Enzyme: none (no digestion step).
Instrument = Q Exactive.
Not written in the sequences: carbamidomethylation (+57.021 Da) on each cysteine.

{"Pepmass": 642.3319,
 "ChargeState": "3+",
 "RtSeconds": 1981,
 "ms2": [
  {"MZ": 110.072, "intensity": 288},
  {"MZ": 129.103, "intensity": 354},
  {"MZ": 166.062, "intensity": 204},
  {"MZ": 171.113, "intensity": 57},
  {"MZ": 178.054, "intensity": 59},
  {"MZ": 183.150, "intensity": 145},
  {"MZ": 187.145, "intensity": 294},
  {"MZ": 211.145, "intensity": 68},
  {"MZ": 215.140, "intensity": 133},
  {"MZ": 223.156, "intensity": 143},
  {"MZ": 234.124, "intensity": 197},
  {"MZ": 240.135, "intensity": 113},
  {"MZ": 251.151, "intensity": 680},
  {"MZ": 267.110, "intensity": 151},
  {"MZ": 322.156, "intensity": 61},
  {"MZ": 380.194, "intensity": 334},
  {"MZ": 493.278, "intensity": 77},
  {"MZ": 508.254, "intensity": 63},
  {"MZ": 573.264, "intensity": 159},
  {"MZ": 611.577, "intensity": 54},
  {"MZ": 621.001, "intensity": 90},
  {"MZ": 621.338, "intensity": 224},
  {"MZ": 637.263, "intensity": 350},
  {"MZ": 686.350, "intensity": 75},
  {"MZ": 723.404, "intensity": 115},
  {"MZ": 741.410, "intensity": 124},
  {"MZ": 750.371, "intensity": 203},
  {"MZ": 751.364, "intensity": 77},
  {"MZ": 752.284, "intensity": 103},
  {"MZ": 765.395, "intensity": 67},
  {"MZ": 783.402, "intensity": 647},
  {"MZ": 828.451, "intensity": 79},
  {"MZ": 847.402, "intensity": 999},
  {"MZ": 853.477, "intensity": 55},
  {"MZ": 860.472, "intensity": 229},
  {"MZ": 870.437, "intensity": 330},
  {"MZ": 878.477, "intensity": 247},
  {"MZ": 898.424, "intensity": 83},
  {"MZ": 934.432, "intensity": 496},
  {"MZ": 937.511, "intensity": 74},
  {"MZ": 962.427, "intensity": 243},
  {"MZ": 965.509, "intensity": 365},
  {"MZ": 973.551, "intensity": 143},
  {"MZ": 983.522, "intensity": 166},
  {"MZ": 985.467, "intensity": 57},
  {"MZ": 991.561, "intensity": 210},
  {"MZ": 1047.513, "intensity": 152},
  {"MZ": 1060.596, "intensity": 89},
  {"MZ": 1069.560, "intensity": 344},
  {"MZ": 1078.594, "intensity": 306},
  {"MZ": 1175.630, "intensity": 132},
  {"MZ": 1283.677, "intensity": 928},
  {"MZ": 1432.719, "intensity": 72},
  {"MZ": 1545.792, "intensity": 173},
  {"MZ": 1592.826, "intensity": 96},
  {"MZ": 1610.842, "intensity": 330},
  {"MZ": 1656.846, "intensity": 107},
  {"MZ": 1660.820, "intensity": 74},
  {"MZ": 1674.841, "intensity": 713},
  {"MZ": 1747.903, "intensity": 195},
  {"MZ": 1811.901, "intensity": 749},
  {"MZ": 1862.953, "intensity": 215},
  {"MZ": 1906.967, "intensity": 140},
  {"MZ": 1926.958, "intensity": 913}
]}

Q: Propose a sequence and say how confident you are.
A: LHELQEKLSPLGEEM(+15.99)R (prob. 99%)

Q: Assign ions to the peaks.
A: y2 (322.16), y5 (637.26), y7 (847.40), y8 (934.43), y9 (1047.51), y12 (1432.72), y13 (1545.79), y14 (1674.84), y15 (1811.90), b2 (251.15), b3 (380.19), b4 (493.28), b5 (621.34), b7 (878.48), b8 (991.56), b9 (1078.59), y5-CH4SO (573.26), y6-CH4SO (686.35), y7-CH4SO (783.40), y8-CH4SO (870.44), y9-CH4SO (983.52), y14-CH4SO (1610.84), y14-H2O (1656.85), y15-CH4SO (1747.90), b7-H2O (860.47), b8-H2O (973.55), a2 (223.16), precursor-CH4SO+++ (621.00), int LG (171.11), int PL-CO (183.15), int PL (211.15), int HE (267.11), int HELQ (508.25), immonium H (110.07)

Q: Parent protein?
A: Apolipoprotein A-I (APOA1, P02647), residues 158 to 173.